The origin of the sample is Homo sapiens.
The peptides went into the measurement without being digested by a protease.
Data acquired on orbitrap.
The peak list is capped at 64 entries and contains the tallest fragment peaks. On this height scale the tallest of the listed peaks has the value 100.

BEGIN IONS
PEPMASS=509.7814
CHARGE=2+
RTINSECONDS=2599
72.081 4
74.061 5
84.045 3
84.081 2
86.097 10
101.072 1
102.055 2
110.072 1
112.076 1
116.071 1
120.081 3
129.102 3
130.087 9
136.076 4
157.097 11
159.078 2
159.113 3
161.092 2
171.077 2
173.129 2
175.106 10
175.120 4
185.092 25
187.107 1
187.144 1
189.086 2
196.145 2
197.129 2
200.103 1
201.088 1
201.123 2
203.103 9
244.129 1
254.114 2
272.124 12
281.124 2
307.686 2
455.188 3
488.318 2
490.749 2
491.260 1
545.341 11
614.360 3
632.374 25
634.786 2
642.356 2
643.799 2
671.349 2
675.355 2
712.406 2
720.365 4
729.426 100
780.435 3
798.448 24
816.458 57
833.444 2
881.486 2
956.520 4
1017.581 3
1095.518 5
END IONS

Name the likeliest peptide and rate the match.
TTSPSGSLLR (99%)

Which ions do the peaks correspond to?
729.426 [y7], 816.458 [y8], 185.092 [b2-H2O], 632.374 [y6], 798.448 [y8-H2O], 272.124 [b3-H2O], 545.341 [y5], 86.097 [imm. L/I], 175.106 [a2], 203.103 [b2], 74.061 [a1], 175.120 [y1], 614.360 [y6-H2O], 171.077 [int. TS-H2O], 488.318 [y4], 201.123 [int. SL], 173.129 [int. SL-CO], 307.686 [y6-H2O^2], 189.086 [int. TS], 161.092 [int. TS-CO], 712.406 [y7-NH3]

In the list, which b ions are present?
b2.

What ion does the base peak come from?
m/z 729.426 is identified as y7, representing the last 7 residues (PSGSLLR), charge 1+.

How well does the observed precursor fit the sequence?
The error is +2.7 ppm, given a calculated m/z of 509.7800.

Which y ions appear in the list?
y1, y4, y5, y6, y7 and y8.